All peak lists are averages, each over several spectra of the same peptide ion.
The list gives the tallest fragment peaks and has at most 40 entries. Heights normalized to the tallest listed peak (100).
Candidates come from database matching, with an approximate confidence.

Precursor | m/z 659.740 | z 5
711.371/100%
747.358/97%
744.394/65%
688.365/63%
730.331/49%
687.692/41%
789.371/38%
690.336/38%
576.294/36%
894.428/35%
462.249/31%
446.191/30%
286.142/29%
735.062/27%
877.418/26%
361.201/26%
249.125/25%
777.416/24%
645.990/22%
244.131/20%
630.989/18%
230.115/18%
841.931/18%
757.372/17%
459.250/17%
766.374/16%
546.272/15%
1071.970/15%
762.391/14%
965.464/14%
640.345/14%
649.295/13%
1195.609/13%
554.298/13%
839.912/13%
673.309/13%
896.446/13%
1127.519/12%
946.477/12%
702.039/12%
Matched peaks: 711.371 = b20+++, 747.358 = y6, 744.394 = b21+++, 730.331 = y6-NH3, 687.692 = b19+++, 690.336 = y5, 576.294 = y4, 894.428 = y7, 462.249 = y3, 361.201 = y2, 249.125 = b2, 777.416 = b22+++, 244.131 = int(DK), 630.989 = b17+++, 841.931 = b15++, 965.464 = y8, 1195.609 = b11, 673.309 = y5-NH3
Putative IDs: {"TFADKLATFEAKFPDAHLGAVVAFGNNTWR": "very strong"}
Modified residues: none | Formula: C153H224N40O42 | Calculated mass: 3293.6622 Da | Protein's organism: Escherichia coli

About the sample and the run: The sample derives from Escherichia coli. Spectra were acquired by HCD fragmentation.